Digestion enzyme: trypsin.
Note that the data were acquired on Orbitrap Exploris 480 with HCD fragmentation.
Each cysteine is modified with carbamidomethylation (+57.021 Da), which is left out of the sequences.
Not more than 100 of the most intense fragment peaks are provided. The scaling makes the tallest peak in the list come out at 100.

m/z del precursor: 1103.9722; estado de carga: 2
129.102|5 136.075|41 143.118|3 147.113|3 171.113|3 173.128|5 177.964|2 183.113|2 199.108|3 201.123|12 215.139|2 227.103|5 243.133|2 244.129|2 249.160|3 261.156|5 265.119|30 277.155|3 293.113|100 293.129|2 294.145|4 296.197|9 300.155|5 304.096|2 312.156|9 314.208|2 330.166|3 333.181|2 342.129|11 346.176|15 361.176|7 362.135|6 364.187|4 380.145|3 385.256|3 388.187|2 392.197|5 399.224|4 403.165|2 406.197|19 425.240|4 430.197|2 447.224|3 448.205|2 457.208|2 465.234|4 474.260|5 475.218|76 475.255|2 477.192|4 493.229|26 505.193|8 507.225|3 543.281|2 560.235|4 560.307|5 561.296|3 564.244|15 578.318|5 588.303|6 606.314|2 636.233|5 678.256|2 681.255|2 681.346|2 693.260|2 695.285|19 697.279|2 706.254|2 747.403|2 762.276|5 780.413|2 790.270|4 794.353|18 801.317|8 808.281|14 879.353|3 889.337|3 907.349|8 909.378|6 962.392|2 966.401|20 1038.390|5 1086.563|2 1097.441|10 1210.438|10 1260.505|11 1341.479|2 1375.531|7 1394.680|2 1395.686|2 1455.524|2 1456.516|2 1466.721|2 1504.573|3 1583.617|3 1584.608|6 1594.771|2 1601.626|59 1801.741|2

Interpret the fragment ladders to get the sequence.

The precursor at m/z 1103.9722, charge 2+, has a neutral mass of 2205.930 Da.

Take water plus a proton (19.018) as the start and read the y series from the C-terminus:
y1 147.113: +128.095 = K
y2 261.156: +114.043 = N
y3 392.197: +131.041 = M
y4 507.225: +115.028 = D
y5 564.244: +57.019 = G
y6 695.285: +131.041 = M
y7 794.353: +99.068 = V
y8 909.378: +115.025 = D
y9 966.401: +57.023 = G
y10 1097.441: +131.040 = M
y11 1260.505: +163.064 = Y
y12 1375.531: +115.026 = D
y13 1504.573: +129.042 = E
y14 1601.626: +97.053 = P
y16 1801.741: +200.115 = maybe L/I + S, or T + V; order not shown
Final y -> MH+: 405.20 = a gap that this step does not resolve

b series (read from the N-terminus; start 1.007, a proton):
b2 293.113: +292.106 = maybe E + Y; order not shown
b3 406.197: +113.084 = L/I
b4 493.229: +87.032 = S
b5 606.314: +113.085 = L/I

Result: [gap 292.106]LSLPEDYMGDVMGDMNK, incomplete where a mass is shown. Any L could be I.

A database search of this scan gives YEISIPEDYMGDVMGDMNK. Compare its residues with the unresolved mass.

Gap 292.106 -> YE (292.106)
The peptide's calculated mass is 2205.927 Da.

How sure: confident
Interpreted peaks:
129.102  y1-H2O
136.075  immonium Y
147.113  y1
173.128  IS-CO internal
183.113  IS-H2O internal
199.108  PE-CO internal
201.123  IS internal
215.139  EI-CO internal
227.103  PE internal
243.133  EI internal
244.129  y2-NH3
261.156  y2
265.119  a2
293.113  b2
296.197  ISI-H2O internal
304.096  MGD internal
312.156  EIS-H2O internal
314.208  ISI internal
330.166  EIS internal
342.129  PED internal
388.187  b3-H2O
392.197  y3
403.165  MGDV internal
406.197  b3
465.234  a4
475.218  b4-H2O
493.229  b4
505.193  PEDY internal
507.225  y4
564.244  y5
578.318  a5
588.303  b5-H2O
606.314  b5
636.233  PEDYM internal
678.256  y6-NH3
695.285  y6
794.353  y7
801.317  y14++
909.378  y8
966.401  y9
1097.441  y10
1260.505  y11
1375.531  y12
1504.573  y13
1583.617  y14-H2O
1584.608  y14-NH3
1601.626  y14
1801.741  y16